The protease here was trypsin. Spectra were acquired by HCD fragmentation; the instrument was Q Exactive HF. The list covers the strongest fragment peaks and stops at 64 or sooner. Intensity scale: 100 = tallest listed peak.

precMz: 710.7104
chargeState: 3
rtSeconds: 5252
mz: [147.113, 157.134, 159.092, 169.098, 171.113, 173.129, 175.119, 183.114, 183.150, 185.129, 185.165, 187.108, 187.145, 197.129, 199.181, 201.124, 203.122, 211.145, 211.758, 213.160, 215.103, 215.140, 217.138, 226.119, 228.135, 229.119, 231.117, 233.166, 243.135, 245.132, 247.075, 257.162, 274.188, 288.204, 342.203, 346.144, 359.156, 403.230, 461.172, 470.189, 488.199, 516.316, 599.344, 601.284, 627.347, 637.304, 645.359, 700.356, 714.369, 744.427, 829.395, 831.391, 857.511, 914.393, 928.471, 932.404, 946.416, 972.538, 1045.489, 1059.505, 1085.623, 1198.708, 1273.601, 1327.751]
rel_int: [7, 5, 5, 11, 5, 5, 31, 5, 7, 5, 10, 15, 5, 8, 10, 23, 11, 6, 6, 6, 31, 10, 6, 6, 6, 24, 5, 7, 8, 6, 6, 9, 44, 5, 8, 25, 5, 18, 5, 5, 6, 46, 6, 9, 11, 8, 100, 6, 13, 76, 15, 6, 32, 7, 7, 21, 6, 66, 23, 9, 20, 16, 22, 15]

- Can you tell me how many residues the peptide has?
  A total of 18 residues.

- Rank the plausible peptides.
  VDMVDDKELLDLVELEVR - near certain, 99%

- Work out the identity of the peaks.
  y1 = 175.119, y2 = 274.188, y3 = 403.230, y4 = 516.316, y5 = 645.359, y6 = 744.427, y7 = 857.511, y8 = 972.538, y9 = 1085.623, y10 = 1198.708, y11 = 1327.751, b2 = 215.103, b3 = 346.144, b8 = 932.404, b9 = 1045.489, b11 = 1273.601, b11²⁺ = 637.304, y2-NH3 = 257.162, y5-H2O = 627.347, b8-H2O = 914.393, a2 = 187.108, int. LV-CO = 185.165, int. LD-CO = 201.124, int. MV-CO = 203.122, int. LV = 213.160, int. EL-CO = 215.140, int. LD = 229.119, int. MV = 231.117, int. EL = 243.135, int. DM = 247.075, int. LLD = 342.203, int. DDK = 359.156, int. DMVD = 461.172, int. DDKE = 488.199

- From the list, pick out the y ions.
  y1, y2, y3, y4, y5, y6, y7, y8, y9, y10 and y11.

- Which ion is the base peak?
  The ion y5 accounts for m/z 645.359: the last 5 residues (ELEVR), charge 1+.